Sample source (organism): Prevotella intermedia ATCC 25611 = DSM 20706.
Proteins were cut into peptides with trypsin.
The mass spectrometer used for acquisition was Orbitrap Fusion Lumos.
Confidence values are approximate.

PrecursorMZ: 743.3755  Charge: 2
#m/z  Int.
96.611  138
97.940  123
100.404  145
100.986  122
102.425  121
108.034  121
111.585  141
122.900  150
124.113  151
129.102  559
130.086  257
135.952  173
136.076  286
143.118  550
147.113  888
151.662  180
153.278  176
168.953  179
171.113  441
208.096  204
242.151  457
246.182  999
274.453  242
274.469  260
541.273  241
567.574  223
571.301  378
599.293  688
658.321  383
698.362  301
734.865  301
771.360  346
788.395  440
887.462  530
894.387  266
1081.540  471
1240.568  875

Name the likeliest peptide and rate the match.
GIAYH(cam)VQNQGDVK
Match confidence: highly likely, 90%
Alternatives: n/a

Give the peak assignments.
246.182: y2
147.113: y1
1240.568: b11
599.293: b5
129.102: y1-H2O
143.118: a2
887.462: y8
1081.540: y9
242.151: b3
171.113: b2
788.395: y7
658.321: y11 2+
571.301: a5
771.360: y7-NH3
734.865: prec-NH3 2+
698.362: b6
136.076: Y immonium
130.086: y1-NH3
541.273: y9 2+

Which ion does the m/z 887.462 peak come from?
m/z 887.462 = y8; the last 8 residues (VQNQGDVK), charge 1+.

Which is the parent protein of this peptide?
Putative peptidyl-prolyl cis-trans isomerase (PIOMA14_I_1800, A0A0S3ULB6), residues 343 to 355; the same sequence is also encoded elsewhere (other genes: 11).

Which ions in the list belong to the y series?
y1, y2, y7, y8, y9 and y11.

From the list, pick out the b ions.
b2, b3, b5, b6 and b11.